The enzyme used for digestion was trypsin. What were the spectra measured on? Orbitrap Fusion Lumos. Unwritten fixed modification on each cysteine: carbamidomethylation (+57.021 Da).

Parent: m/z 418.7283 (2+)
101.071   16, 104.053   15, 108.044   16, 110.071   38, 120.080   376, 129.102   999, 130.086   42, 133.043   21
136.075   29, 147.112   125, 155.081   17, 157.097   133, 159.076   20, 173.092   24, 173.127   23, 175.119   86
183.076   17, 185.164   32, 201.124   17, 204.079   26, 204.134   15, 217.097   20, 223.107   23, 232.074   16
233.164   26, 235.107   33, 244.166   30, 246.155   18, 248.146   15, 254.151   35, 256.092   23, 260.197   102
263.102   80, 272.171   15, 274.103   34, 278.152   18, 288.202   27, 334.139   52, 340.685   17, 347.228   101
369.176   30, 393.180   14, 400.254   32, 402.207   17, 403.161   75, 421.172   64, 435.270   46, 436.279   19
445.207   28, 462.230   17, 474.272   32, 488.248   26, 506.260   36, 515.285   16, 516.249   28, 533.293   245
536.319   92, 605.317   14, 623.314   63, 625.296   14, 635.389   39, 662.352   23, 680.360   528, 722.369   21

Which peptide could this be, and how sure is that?
GVFDASLK
Assignment confidence: 99%

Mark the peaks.
120.080 imm F, 129.102 a2, 130.086 y1-NH3, 147.112 y1, 157.097 b2, 159.076 internal AS, 201.124 y4-NH3 2+, 235.107 internal FD-CO, 256.092 internal DAS-H2O, 260.197 y2, 263.102 internal FD, 274.103 internal DAS, 334.139 internal FDA, 340.685 y6 2+, 347.228 y3, 400.254 y4-H2O, 421.172 internal FDAS, 515.285 y5-H2O, 533.293 y5, 662.352 y6-H2O, 680.360 y6

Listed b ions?
b2.

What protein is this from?
Transmembrane protein 245 (TMEM245, Q9H330), residues 709 to 716.

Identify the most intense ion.
What appears at m/z 129.102 is a2, namely the first 2 residues (GV), charge 1+, minus CO.

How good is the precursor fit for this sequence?
Using the theoretical m/z of 418.7293, one obtains an error of -2.3 ppm.